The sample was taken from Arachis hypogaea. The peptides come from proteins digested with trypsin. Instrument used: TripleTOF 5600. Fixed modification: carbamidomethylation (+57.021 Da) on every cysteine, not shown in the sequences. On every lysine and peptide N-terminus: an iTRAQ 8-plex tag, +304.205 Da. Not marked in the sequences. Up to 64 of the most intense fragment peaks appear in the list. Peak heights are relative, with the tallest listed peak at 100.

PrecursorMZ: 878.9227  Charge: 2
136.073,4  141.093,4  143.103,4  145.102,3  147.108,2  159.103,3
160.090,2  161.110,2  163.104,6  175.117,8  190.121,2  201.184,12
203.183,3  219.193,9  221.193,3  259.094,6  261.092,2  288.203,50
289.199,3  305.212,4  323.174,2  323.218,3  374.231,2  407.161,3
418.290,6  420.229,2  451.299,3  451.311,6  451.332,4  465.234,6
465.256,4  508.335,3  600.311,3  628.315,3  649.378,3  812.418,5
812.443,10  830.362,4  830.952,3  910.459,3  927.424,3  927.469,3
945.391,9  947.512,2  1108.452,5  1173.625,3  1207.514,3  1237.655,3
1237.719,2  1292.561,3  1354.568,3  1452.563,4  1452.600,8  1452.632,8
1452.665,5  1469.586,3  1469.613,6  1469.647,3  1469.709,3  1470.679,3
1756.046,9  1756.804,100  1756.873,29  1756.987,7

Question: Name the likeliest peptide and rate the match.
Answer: CYSDDYVFDIR
How sure: 90%
Also possible: none in contention

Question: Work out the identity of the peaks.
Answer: {"175.12": "y1", "288.20": "y2", "649.38": "y5", "812.42": "y6", "927.47": "y7", "1292.56": "y10", "465.23": "b1", "628.32": "b2", "830.36": "b4", "945.39": "b5", "1108.45": "b6", "1207.51": "b7", "1354.57": "b8", "1469.61": "b9", "600.31": "a2", "1756.80": "p", "136.07": "immonium Y", "305.21": "tag ion"}

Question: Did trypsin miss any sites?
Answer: None present.